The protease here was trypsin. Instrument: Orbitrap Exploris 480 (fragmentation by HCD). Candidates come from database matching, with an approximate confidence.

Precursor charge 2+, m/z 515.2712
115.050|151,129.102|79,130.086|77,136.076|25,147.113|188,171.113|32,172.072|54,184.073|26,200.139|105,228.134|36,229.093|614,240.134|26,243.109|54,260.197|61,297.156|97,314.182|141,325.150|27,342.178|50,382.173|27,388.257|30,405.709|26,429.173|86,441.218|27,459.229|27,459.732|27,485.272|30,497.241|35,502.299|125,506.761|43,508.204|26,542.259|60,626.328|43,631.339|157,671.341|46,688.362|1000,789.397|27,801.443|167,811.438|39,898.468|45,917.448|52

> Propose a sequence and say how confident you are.
GGNLGENQIK, 99%

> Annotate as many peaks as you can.
mz,ion
115.050,b2
129.102,y1-H2O
130.086,y1-NH3
147.113,y1
171.113,internal LG
172.072,internal GN
200.139,internal NL-CO
228.134,internal NL
229.093,b3
243.109,internal NQ
260.197,y2
314.182,a4
325.150,b4-NH3
342.178,b4
382.173,b5-NH3
388.257,y3
429.173,internal GENQ
485.272,y4-NH3
502.299,y4
506.761,precursor-NH3++
631.339,y5
671.341,y6-NH3
688.362,y6
801.443,y7
898.468,y8-NH3